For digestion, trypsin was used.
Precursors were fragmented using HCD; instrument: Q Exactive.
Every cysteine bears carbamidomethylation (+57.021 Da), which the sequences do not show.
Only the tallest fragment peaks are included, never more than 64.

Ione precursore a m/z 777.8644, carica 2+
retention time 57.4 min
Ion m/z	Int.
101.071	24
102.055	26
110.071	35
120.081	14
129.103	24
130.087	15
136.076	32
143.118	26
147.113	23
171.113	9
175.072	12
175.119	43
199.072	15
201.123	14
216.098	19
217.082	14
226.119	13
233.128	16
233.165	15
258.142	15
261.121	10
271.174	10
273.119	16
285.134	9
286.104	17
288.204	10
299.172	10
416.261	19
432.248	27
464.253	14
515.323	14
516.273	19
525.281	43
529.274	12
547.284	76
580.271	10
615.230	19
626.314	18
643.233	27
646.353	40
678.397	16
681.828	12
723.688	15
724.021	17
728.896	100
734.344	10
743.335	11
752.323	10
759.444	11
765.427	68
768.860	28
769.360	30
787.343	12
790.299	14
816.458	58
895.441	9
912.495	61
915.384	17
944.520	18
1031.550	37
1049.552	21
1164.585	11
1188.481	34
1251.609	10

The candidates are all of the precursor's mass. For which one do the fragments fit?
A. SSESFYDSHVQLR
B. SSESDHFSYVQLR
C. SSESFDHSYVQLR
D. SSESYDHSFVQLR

Best fit: B
Number of matched b and y ions: 9 for A, 16 for B, 12 for C and 9 for D.

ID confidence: 99%
What each peak is: [(101.07, "Imm-Q"), (102.06, "Imm-E"), (110.07, "Imm-H"), (120.08, "Imm-F"), (136.08, "Imm-Y"), (175.07, "b2"), (175.12, "y1"), (199.07, "int. SE-18"), (217.08, "int. SE"), (271.17, "y2-17"), (285.13, "int. HF"), (286.10, "b3-18"), (288.20, "y2"), (416.26, "y3"), (515.32, "y4"), (516.27, "y8-18^2"), (525.28, "y8^2"), (626.31, "y10^2"), (643.23, "b6"), (678.40, "y5"), (681.83, "y11-18^2"), (734.34, "y12^2"), (765.43, "y6"), (768.86, "precursor-18^2"), (769.36, "precursor-17^2"), (790.30, "b7"), (912.50, "y7"), (1031.55, "y8-18"), (1049.55, "y8"), (1164.59, "y9"), (1251.61, "y10")]